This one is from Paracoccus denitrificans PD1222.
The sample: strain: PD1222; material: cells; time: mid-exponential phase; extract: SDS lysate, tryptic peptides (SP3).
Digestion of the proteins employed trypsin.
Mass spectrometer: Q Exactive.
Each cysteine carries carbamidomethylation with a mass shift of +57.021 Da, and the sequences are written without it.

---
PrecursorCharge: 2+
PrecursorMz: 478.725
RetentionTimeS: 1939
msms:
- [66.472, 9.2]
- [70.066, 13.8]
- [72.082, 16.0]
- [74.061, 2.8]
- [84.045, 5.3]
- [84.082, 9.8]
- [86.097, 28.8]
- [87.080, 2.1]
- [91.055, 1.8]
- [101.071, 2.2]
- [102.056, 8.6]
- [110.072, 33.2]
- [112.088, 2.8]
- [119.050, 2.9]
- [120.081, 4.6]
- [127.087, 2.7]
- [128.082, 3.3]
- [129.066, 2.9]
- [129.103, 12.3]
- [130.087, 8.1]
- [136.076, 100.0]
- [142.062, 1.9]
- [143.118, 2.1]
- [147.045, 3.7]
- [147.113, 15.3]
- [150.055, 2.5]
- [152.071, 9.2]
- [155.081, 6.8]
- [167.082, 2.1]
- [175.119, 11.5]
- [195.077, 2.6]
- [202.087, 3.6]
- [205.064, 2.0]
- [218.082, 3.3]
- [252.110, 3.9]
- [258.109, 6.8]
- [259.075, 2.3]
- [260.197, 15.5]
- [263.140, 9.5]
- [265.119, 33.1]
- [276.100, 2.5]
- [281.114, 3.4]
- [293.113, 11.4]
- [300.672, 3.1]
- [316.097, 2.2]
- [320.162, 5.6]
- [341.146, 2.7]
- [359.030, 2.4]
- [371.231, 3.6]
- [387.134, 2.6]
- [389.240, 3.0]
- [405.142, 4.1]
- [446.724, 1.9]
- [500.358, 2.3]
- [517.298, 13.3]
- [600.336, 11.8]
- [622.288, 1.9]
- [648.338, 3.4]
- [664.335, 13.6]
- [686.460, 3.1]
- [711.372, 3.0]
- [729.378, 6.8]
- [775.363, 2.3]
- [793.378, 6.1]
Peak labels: 84.045 imm E-H2O, 84.082 imm K-NH3, 86.097 imm L/I, 101.071 internal GA-CO, 102.056 imm E, 129.066 internal GA, 129.103 y1-H2O, 130.087 y1-NH3, 136.076 imm Y, 147.113 y1, 205.064 internal M(ox)G, 258.109 internal GAE, 260.197 y2, 265.119 a2, 276.100 internal M(ox)GA, 293.113 b2, 371.231 y3-H2O, 389.240 y3, 405.142 internal EM(ox)GA, 446.724 prec-CH4SO++, 517.298 y5, 600.336 y6-CH4SO, 664.335 y6, 729.378 y7-CH4SO, 775.363 y7-H2O, 793.378 y7
Best candidate: YEM(ox)GAELK 0.99
PTMs: oxidation on M3
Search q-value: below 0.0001
Source protein: YjbH domain-containing protein (Pden_4134, A1B9K4)
Stretches of unproven order: G4-A5